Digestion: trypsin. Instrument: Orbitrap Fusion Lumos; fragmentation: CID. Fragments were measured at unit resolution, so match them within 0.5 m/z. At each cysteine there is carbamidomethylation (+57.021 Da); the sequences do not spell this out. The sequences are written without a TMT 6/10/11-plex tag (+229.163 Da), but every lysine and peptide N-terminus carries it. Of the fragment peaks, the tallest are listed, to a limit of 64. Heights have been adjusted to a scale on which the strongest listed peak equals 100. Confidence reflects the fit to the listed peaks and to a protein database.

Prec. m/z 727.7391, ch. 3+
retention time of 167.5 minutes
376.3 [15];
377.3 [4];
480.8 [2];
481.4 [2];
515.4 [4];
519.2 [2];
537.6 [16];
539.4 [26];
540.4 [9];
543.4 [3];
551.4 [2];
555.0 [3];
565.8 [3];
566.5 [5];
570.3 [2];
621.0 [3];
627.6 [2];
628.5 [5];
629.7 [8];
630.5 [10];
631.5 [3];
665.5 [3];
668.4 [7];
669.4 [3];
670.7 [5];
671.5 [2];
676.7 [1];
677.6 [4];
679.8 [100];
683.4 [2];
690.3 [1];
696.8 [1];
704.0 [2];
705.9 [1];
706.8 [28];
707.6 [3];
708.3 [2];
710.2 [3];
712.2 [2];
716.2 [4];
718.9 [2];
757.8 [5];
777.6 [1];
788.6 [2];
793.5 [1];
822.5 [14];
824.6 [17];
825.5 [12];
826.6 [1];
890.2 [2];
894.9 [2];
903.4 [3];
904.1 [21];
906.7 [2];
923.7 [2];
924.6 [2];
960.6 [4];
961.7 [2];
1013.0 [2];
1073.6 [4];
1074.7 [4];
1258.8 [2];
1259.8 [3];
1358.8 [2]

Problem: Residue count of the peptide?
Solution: Peptide length = 16 residues.

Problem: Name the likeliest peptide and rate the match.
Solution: SVVICDGLGQVVGEYK (prob. 99%)

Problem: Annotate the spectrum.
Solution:
ion	m/z
y1	376.3
y1 isotope	377.3
b3	515.4
b8^2+	537.6
y2	539.4
y2 isotope	540.4
y8^2+	555.0
b9^2+	565.8
b10-18^2+	621.0
b4	628.5
y3	668.4
y3 isotope	669.4
b11^2+	679.8
y5	824.6
y6-17	906.7
y6	923.7
y6 isotope	924.6
b7	960.6
b7 isotope	961.7
b8	1073.6

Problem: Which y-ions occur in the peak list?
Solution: y1, y2, y3, y5, y6 and y8.

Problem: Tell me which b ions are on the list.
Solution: b3, b4, b7, b8, b9 and b11.